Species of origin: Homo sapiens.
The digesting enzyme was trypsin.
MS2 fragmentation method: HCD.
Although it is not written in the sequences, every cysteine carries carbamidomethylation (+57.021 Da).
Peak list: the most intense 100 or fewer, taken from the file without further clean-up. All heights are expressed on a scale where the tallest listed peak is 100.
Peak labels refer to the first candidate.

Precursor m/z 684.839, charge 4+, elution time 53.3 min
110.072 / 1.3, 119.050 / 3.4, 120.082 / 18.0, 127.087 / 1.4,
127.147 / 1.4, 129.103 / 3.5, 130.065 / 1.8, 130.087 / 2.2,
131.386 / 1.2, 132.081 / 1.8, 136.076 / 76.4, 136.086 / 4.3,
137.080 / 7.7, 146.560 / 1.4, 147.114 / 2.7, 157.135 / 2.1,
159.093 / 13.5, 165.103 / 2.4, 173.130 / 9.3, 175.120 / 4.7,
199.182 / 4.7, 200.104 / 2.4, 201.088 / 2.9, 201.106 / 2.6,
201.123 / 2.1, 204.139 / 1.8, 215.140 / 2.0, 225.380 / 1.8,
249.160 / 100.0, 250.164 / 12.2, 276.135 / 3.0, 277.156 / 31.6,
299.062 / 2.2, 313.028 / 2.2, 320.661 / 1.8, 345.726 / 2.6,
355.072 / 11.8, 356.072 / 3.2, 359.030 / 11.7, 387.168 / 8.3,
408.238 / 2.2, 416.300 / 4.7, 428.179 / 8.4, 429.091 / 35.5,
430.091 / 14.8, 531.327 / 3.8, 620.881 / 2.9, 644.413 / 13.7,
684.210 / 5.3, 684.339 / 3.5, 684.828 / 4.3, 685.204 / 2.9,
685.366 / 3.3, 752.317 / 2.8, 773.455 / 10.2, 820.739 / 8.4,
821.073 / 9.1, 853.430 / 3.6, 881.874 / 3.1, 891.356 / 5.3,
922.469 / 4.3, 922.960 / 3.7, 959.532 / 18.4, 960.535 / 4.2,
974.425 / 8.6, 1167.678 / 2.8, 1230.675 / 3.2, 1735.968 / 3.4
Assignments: a(2) (249.160), immonium Y (136.076), b(2) (277.156), y(7) (959.532), y(5) (644.413), immonium W (159.093), a(2) iso1 (250.164), y(6) (773.455), internal-PSEN (428.179), internal-AEW (387.168), immonium Y iso1 (137.080), y(3) (416.300), y(1) (175.120), y(7) iso1 (960.535), y(4) (531.327), y(14)^2 (853.430), internal-AE (201.088), immonium H (110.072)
Best candidate: YLAEWMVHGYPSENVWELDLKR as its M+1 isotope
Assignment confidence: very likely
Alternatives: n/a
Formula: C127H183N31O35S; Calculated mass: 2734.3214 Da; Share of listed intensity explained: 57%; Species: Homo sapiens